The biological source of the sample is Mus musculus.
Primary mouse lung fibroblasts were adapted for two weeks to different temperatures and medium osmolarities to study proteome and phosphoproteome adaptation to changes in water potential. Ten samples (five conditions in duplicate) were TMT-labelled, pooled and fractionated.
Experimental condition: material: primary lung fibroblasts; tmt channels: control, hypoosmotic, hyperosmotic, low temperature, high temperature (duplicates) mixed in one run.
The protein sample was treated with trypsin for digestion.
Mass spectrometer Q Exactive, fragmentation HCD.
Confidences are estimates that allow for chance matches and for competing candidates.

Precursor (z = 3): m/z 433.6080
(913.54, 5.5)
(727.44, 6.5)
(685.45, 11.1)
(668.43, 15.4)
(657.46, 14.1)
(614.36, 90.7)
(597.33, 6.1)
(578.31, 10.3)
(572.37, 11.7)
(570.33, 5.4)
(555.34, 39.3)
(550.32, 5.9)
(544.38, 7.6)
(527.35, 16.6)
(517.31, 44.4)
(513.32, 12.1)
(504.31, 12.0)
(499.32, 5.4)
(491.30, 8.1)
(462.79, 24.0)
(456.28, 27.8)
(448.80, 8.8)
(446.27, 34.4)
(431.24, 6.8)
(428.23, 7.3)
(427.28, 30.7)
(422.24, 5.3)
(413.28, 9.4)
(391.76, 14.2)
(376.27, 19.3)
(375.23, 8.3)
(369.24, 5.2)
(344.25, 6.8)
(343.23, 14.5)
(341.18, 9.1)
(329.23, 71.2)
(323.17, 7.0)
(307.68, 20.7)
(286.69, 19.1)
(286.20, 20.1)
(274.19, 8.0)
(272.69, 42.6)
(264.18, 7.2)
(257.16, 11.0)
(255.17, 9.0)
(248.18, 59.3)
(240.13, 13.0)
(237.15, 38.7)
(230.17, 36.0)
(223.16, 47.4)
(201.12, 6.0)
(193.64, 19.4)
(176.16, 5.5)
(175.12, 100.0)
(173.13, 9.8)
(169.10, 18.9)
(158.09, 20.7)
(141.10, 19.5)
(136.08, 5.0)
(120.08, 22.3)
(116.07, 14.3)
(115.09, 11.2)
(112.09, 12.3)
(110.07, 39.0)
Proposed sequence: [TMT6plex]-RSVLPAATVR (confidence 0.99)
Mods: a TMT 6/10/11-plex tag on the N-terminus
Theoretical neutral mass: 1297.8033 Da
Intensity explained: 62%
Bonds covered: 9 of 9
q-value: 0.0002
Order not shown by the fragments: none
Annotated peaks:
(913.54, 5.5) <y9>
(727.44, 6.5) <y7>
(685.45, 11.1) <b4>
(668.43, 15.4) <b4-NH3>
(657.46, 14.1) <a4>
(614.36, 90.7) <y6>
(597.33, 6.1) <y6-NH3>
(578.31, 10.3) <unassigned>
(572.37, 11.7) <b3>
(570.33, 5.4) <unassigned>
(555.34, 39.3) <b3-NH3>
(550.32, 5.9) <unassigned>
(544.38, 7.6) <a3>
(527.35, 16.6) <unassigned>
(517.31, 44.4) <y5>
(513.32, 12.1) <b8^2>
(504.31, 12.0) <b8-H2O^2>
(499.32, 5.4) <unassigned>
(491.30, 8.1) <unassigned>
(462.79, 24.0) <b7^2>
(456.28, 27.8) <b2-NH3>
(448.80, 8.8) <unassigned>
(446.27, 34.4) <y4>
(431.24, 6.8) <unassigned>
(428.23, 7.3) <unassigned>
(427.28, 30.7) <b6^2>
(422.24, 5.3) <unassigned>
(413.28, 9.4) <unassigned>
(391.76, 14.2) <b5^2>
(376.27, 19.3) <unassigned>
(375.23, 8.3) <y3>
(369.24, 5.2) <unassigned>
(344.25, 6.8) <unassigned>
(343.23, 14.5) <b4^2>
(341.18, 9.1) <int. PAAT>
(329.23, 71.2) <unassigned>
(323.17, 7.0) <unassigned>
(307.68, 20.7) <y6^2>
(286.69, 19.1) <b3^2>
(286.20, 20.1) <unassigned>
(274.19, 8.0) <y2>
(272.69, 42.6) <unassigned>
(264.18, 7.2) <unassigned>
(257.16, 11.0) <y2-NH3>
(255.17, 9.0) <unassigned>
(248.18, 59.3) <unassigned>
(240.13, 13.0) <int. PAA>
(237.15, 38.7) <b2^2>
(230.17, 36.0) <cleaved tag>
(223.16, 47.4) <unassigned>
(201.12, 6.0) <int. TV>
(193.64, 19.4) <b1^2>
(176.16, 5.5) <unassigned>
(175.12, 100.0) <y1>
(173.13, 9.8) <int. TV-CO>
(169.10, 18.9) <int. PA>
(158.09, 20.7) <y1-NH3>
(141.10, 19.5) <int. PA-CO>
(136.08, 5.0) <unassigned>
(120.08, 22.3) <unassigned>
(116.07, 14.3) <unassigned>
(115.09, 11.2) <unassigned>
(112.09, 12.3) <immonium R-NH3>
(110.07, 39.0) <unassigned>